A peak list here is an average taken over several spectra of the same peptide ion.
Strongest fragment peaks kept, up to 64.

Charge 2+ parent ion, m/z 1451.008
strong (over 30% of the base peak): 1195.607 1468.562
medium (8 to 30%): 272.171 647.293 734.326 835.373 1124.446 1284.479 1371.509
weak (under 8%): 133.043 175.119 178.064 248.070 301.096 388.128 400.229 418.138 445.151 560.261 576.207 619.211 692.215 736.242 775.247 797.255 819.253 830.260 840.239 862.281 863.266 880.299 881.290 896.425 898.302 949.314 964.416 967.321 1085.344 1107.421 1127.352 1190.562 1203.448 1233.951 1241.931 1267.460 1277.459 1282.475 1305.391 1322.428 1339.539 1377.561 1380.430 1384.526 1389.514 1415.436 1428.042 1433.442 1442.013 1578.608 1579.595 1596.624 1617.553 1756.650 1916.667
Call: C(+57.02)STSGTC(+57.02)GSSC(+57.02)C(+57.02)QPSC(+57.02)C(+57.02)ETSSC(+57.02)QPR (prob. 99%)
Modifications: carbamidomethylation on C1, carbamidomethylation on C7, carbamidomethylation on C11, carbamidomethylation on C12, carbamidomethylation on C16, carbamidomethylation on C17 and carbamidomethylation on C22
Share of listed intensity explained: 70%
Protein: Keratin-associated protein 1-1 (KRTAP1-1, Q07627)
Location: 14-38
Protein's organism: Homo sapiens
Residues whose order the peaks leave open: C1-S2, T3-S9
Peak labels:
175.119	y1
272.171	y2
400.229	y3
560.261	y4
647.293	y5
734.326	y6
835.373	y7
964.416	y8
1124.446	y9
1284.479	y10
1371.509	y11
1468.562	y12
1596.624	y13
1756.650	y14
1916.667	y15
248.070	b2
898.302	b9
1305.391	b12
1617.553	b15
1107.421	y9-17
1267.460	y10-17
1578.608	y13-18
1579.595	y13-17
418.138	b4-18
576.207	b6-18
736.242	b7-18
880.299	b9-18
967.321	b10-18
1127.352	b11-18
1415.436	b13-18
133.043	a1
1442.013	precursor-18(2+)
881.290	b9-18 isotope

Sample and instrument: Sample source (organism): Homo sapiens. Frag. method: HCD.